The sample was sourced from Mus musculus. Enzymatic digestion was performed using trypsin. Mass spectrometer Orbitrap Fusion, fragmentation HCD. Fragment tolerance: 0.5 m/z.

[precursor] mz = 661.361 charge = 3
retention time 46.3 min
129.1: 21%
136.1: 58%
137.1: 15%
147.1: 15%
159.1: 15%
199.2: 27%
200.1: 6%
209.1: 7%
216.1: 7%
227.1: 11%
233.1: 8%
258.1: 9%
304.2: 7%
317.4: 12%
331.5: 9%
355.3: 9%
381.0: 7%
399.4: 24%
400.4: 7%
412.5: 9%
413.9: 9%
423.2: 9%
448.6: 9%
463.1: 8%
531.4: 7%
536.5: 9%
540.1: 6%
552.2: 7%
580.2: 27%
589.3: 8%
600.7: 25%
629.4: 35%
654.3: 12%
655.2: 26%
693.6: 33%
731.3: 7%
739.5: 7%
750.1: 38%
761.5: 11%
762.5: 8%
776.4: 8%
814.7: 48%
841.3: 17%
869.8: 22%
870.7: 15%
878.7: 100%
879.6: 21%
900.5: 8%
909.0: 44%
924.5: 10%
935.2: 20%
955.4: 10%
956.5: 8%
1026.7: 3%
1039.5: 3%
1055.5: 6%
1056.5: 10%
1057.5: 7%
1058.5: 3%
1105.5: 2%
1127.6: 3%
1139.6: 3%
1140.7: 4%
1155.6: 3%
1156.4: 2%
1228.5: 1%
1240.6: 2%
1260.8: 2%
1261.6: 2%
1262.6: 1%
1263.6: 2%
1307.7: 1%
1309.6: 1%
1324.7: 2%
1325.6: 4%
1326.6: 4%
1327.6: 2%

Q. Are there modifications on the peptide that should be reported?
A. No modification to report.

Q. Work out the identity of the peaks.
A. 304.2 is y2 +ER, 536.5 is y8 2+, 600.7 is y9 2+ +E, 629.4 is y10 2+ +G, 693.6 is y11 2+ +Q, 750.1 is y12 2+ +L, 814.7 is y13 2+ +E, 878.7 is y14 2+ +Q, 935.2 is y15 2+ +L, 227.1 is b2 +LL, 355.3 is b3 +Q, 655.2 is b11 2+, 209.1 is b2-H2O, 199.2 is a2

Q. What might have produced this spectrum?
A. LLQELQGERLQLQEER - 99%

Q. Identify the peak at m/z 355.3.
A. That's b3 at m/z 355.3, in other words the first 3 residues (LLQ), charge 1+.